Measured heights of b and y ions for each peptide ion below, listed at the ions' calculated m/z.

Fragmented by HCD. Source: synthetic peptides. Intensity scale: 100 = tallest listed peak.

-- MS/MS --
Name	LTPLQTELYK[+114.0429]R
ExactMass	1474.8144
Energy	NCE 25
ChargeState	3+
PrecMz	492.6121
| No. | m/z (Th) | Abundance (%) | ion |
| ---: | ---: | ---: | ---: |
| 1 | 175.119 | 3 | y1 |
| 2 | 215.139 | 23 | b2 |
| 3 | 290.664 | 4 | y3^2+ |
| 4 | 347.206 | 4 | y4^2+ |
| 5 | 417.257 | 9 | y2 |
| 6 | 526.280 | 4 | y7^2+ |
| 7 | 580.320 | 21 | y3 |
| 8 | 582.822 | 3 | y8^2+ |
| 9 | 631.349 | 100 | y9^2+ |
| 10 | 681.872 | 8 | y10^2+ |
| 11 | 693.404 | 16 | y4 |
| 12 | 783.425 | 1 | b7 |
| 13 | 822.447 | 5 | y5 |
| 14 | 923.495 | 11 | y6 |
| 15 | 1051.553 | 8 | y7 |
| 16 | 1164.637 | 1 | y8 |

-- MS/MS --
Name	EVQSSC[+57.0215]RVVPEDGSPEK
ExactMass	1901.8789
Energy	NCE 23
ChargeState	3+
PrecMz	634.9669
| No. | m/z (Th) | Abundance (%) | ion |
| ---: | ---: | ---: | ---: |
| 1 | 229.118 | 8 | b2 |
| 2 | 357.177 | 3 | b3 |
| 3 | 373.208 | 1 | y3 |
| 4 | 424.190 | 2 | b7^2+ |
| 5 | 429.696 | 49 | y8^2+ |
| 6 | 473.724 | 16 | b8^2+ |
| 7 | 479.230 | 3 | y9^2+ |
| 8 | 517.262 | 3 | y5 |
| 9 | 523.258 | 16 | b9^2+ |
| 10 | 632.289 | 4 | y6 |
| 11 | 686.830 | 5 | y12^2+ |
| 12 | 730.346 | 10 | y13^2+ |
| 13 | 761.331 | 3 | y7 |
| 14 | 773.862 | 34 | y14^2+ |
| 15 | 837.891 | 41 | y15^2+ |
| 16 | 858.384 | 100 | y8 |
| 17 | 946.441 | 5 | b8 |
| 18 | 957.452 | 4 | y9 |
| 19 | 1045.510 | 7 | b9 |

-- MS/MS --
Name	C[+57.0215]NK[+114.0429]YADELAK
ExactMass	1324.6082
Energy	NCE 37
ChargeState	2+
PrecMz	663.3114
| No. | m/z (Th) | Abundance (%) | ion |
| ---: | ---: | ---: | ---: |
| 1 | 147.113 | 85 | y1 |
| 2 | 218.150 | 97 | y2 |
| 3 | 275.081 | 28 | b2 |
| 4 | 331.234 | 34 | y3 |
| 5 | 460.277 | 43 | y4 |
| 6 | 517.219 | 41 | b3 |
| 7 | 575.304 | 46 | y5 |
| 8 | 646.341 | 89 | y6 |
| 9 | 680.282 | 8 | b4 |
| 10 | 809.404 | 100 | y7 |
| 11 | 1051.542 | 16 | y8 |

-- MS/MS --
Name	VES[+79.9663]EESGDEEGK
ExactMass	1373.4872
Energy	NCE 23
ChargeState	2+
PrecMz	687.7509
| No. | m/z (Th) | Abundance (%) | ion |
| ---: | ---: | ---: | ---: |
| 1 | 204.134 | 29 | y2 |
| 2 | 229.118 | 76 | b2 |
| 3 | 333.177 | 13 | y3 |
| 4 | 396.117 | 11 | b3 |
| 5 | 462.219 | 15 | y4 |
| 6 | 573.695 | 9 | y10^2+ |
| 7 | 634.268 | 38 | y6 |
| 8 | 638.217 | 45 | y11^2+ |
| 9 | 654.202 | 29 | b5 |
| 10 | 721.300 | 76 | y7 |
| 11 | 741.234 | 8 | b6 |
| 12 | 850.342 | 31 | y8 |
| 13 | 913.282 | 12 | b8 |
| 14 | 979.385 | 15 | y9 |
| 15 | 1042.325 | 7 | b9 |
| 16 | 1146.383 | 100 | y10 |
| 17 | 1171.367 | 13 | b10 |

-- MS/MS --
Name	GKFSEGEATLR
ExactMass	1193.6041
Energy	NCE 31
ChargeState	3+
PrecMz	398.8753
| No. | m/z (Th) | Abundance (%) | ion |
| ---: | ---: | ---: | ---: |
| 1 | 175.119 | 40 | y1 |
| 2 | 186.124 | 20 | b2 |
| 3 | 195.129 | 3 | y3^2+ |
| 4 | 230.648 | 4 | y4^2+ |
| 5 | 288.203 | 30 | y2 |
| 6 | 333.192 | 7 | b3 |
| 7 | 389.251 | 73 | y3 |
| 8 | 420.224 | 9 | b4 |
| 9 | 460.288 | 100 | y4 |
| 10 | 549.267 | 6 | b5 |
| 11 | 589.330 | 12 | y5 |
| 12 | 606.288 | 9 | b6 |
| 13 | 646.352 | 15 | y6 |
| 14 | 735.331 | 10 | b7 |

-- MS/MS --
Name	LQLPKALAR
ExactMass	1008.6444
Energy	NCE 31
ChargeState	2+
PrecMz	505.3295
| No. | m/z (Th) | Abundance (%) | ion |
| ---: | ---: | ---: | ---: |
| 1 | 175.119 | 4 | y1 |
| 2 | 242.150 | 75 | b2 |
| 3 | 279.690 | 1 | y5^2+ |
| 4 | 328.216 | 15 | y6^2+ |
| 5 | 355.234 | 9 | b3 |
| 6 | 359.240 | 2 | y3 |
| 7 | 384.758 | 17 | y7^2+ |
| 8 | 430.277 | 6 | y4 |
| 9 | 448.787 | 6 | y8^2+ |
| 10 | 558.372 | 5 | y5 |
| 11 | 655.425 | 100 | y6 |
| 12 | 768.509 | 36 | y7 |
| 13 | 896.568 | 2 | y8 |

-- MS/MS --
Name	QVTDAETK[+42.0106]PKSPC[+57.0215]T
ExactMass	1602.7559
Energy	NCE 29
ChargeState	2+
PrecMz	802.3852
| No. | m/z (Th) | Abundance (%) | ion |
| ---: | ---: | ---: | ---: |
| 1 | 228.134 | 19 | b2 |
| 2 | 280.096 | 6 | y2 |
| 3 | 329.182 | 6 | b3 |
| 4 | 377.149 | 42 | y3 |
| 5 | 444.209 | 3 | b4 |
| 6 | 464.181 | 14 | y4 |
| 7 | 515.246 | 5 | b5 |
| 8 | 592.276 | 4 | y5 |
| 9 | 644.289 | 6 | b6 |
| 10 | 689.329 | 100 | y6 |
| 11 | 742.856 | 2 | b13^2+ |
| 12 | 745.336 | 2 | b7 |
| 13 | 859.434 | 17 | y7 |
| 14 | 915.442 | 7 | b8 |
| 15 | 960.482 | 22 | y8 |
| 16 | 1089.525 | 13 | y9 |
| 17 | 1160.562 | 10 | y10 |
| 18 | 1227.622 | 5 | b11 |
| 19 | 1275.589 | 9 | y11 |
| 20 | 1376.636 | 27 | y12 |
| 21 | 1475.705 | 1 | y13 |

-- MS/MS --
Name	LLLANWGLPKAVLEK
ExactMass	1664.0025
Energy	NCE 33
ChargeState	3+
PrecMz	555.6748
| No. | m/z (Th) | Abundance (%) | ion |
| ---: | ---: | ---: | ---: |
| 1 | 147.113 | 25 | y1 |
| 2 | 227.175 | 71 | b2 |
| 3 | 276.155 | 13 | y2 |
| 4 | 340.259 | 6 | b3 |
| 5 | 389.239 | 17 | y3 |
| 6 | 392.750 | 8 | y7^2+ |
| 7 | 449.292 | 2 | y8^2+ |
| 8 | 477.803 | 5 | y9^2+ |
| 9 | 488.308 | 8 | y4 |
| 10 | 559.345 | 11 | y5 |
| 11 | 570.842 | 31 | y10^2+ |
| 12 | 627.864 | 43 | y11^2+ |
| 13 | 663.382 | 55 | y12^2+ |
| 14 | 687.440 | 2 | y6 |
| 15 | 711.419 | 13 | b6 |
| 16 | 719.924 | 60 | y13^2+ |
| 17 | 768.440 | 2 | b7 |
| 18 | 776.466 | 11 | y14^2+ |
| 19 | 784.493 | 100 | y7 |
| 20 | 897.577 | 12 | y8 |
| 21 | 954.598 | 64 | y9 |
| 22 | 1140.678 | 19 | y10 |
| 23 | 1254.720 | 6 | y11 |

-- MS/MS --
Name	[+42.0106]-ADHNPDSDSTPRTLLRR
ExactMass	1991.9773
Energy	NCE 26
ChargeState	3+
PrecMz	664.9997
| No. | m/z (Th) | Abundance (%) | ion |
| ---: | ---: | ---: | ---: |
| 1 | 175.119 | 34 | y1 |
| 2 | 366.141 | 37 | b3 |
| 3 | 456.299 | 2 | y7^2+ |
| 4 | 480.184 | 66 | b4 |
| 5 | 506.822 | 1 | y8^2+ |
| 6 | 550.338 | 42 | y9^2+ |
| 7 | 577.237 | 1 | b5 |
| 8 | 607.852 | 1 | y10^2+ |
| 9 | 651.368 | 27 | y11^2+ |
| 10 | 692.263 | 6 | b6 |
| 11 | 708.881 | 3 | y12^2+ |
| 12 | 757.408 | 100 | y13^2+ |
| 13 | 814.429 | 32 | y14^2+ |
| 14 | 882.959 | 1 | y15^2+ |
| 15 | 894.322 | 9 | b8 |
| 16 | 909.940 | 16 | b16^2+ |